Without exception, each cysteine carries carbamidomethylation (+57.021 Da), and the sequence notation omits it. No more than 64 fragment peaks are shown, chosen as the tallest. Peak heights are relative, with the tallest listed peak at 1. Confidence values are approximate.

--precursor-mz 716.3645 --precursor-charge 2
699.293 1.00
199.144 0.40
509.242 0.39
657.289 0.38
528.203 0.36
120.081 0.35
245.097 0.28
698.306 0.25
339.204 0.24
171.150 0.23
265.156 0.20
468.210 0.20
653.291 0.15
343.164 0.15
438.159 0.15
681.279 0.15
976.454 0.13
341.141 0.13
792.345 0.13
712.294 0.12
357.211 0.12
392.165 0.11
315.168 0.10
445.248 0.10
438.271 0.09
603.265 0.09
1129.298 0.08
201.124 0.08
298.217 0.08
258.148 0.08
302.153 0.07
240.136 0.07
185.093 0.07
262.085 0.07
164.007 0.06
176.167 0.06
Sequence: VVVSAPSPDAPM(ox)FV, probability 85%; alternatively something else, probability 15%
Modified residues: oxidation on M12; Theoretical neutral mass: 1430.7116 Da; Error: +2.0 ppm; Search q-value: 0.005; Source protein: Glyceraldehyde-3-phosphate dehydrogenase 2 (gapdh-2, Q5MJ86); Residues: 118-131; Measured neutral mass: 1430.714 Da; Order not fixed by the main ion series: S4-A5, P6-S7, P8-A10, P11-M12, F13-V14
Assignments:
- 199.14: b2
- 509.24: y4
- 120.08: immonium F
- 171.15: a2
- 265.16: y2
- 468.21: internal-PSPDA
- 343.16: internal-SAPS
- 976.45: y9
- 792.35: y7
- 357.21: internal-VVSA
- 392.17: internal-PM(ox)F
- 445.25: y4-CH4SO
- 438.27: b5-H2O
- 298.22: b3
- 258.15: internal-VSA
- 240.14: internal-VSA-H2O

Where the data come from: This sample is of Danio rerio origin. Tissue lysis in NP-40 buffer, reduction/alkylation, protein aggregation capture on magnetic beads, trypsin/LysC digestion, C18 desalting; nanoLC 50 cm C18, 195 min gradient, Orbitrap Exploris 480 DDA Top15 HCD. The sample: material: gut; genotype: wild type. Protease for the digest: trypsin. MS instrument: Orbitrap Exploris 480 | fragmentation: HCD.